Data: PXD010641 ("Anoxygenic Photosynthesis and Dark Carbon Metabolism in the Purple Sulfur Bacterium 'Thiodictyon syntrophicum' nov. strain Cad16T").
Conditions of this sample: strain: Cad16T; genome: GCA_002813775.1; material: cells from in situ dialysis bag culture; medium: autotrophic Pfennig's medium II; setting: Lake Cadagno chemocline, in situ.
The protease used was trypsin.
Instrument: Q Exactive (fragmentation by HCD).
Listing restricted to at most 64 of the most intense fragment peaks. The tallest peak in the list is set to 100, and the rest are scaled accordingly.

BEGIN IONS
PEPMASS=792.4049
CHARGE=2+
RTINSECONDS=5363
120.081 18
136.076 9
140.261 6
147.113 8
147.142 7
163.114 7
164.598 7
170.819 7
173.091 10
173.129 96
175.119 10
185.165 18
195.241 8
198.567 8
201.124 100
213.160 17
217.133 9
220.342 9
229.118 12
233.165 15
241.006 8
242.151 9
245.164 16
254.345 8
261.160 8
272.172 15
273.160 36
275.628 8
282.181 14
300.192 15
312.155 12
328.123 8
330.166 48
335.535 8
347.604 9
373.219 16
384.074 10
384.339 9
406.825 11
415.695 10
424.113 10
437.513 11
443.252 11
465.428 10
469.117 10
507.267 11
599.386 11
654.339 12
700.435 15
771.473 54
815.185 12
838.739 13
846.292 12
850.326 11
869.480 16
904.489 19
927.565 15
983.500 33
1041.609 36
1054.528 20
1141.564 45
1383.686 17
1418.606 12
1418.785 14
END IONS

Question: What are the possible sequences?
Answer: TVELSADTLFAFNR
Match confidence: 0.99

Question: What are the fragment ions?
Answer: 120.081 imm(F), 173.129 a2, 175.119 y1, 201.124 b2, 312.155 b3-H2O, 330.166 b3, 443.252 b4, 507.267 y4, 654.339 y5, 983.500 y8, 1054.528 y9, 1141.564 y10, 1383.686 y12
Likely also present: VLSLENGVATLLTPR [z=2] - 213.160 b2, 272.172 y2, 300.192 b3, 373.219 y3, 599.386 y5, 700.435 y6, 771.473 y7, 927.565 y9, 1041.609 y10